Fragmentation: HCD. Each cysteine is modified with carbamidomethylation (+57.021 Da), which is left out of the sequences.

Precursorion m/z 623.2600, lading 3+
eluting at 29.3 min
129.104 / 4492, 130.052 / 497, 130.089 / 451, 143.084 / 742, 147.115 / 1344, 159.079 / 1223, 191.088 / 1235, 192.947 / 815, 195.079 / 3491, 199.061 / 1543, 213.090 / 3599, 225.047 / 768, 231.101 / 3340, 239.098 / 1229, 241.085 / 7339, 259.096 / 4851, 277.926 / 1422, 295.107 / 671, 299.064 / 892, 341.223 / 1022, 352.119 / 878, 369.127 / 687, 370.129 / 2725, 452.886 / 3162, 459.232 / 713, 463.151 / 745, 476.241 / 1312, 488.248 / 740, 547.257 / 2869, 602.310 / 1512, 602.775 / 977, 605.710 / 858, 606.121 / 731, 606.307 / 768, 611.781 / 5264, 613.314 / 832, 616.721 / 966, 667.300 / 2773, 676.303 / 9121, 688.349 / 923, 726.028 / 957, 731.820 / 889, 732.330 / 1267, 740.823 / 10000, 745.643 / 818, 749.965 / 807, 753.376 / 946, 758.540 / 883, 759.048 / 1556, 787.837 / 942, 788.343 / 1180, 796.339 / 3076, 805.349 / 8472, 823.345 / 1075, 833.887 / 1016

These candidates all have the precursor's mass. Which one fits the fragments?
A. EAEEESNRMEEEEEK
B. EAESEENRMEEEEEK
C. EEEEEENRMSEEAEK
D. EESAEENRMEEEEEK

C. Ion types: b and y; matched: 1 for A, 1 for B, 8 for C and 3 for D.

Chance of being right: 0.99
Explained peaks:
147.115,y1
476.241,y4
547.257,y9 2+
611.781,y10 2+
676.303,y11 2+
740.823,y12 2+
805.349,y13 2+
259.096,b2
129.104,y1-H2O
130.089,y1-NH3
602.775,y10-H2O 2+
667.300,y11-H2O 2+
731.820,y12-H2O 2+
796.339,y13-H2O 2+
241.085,b2-H2O
370.129,b3-H2O
231.101,a2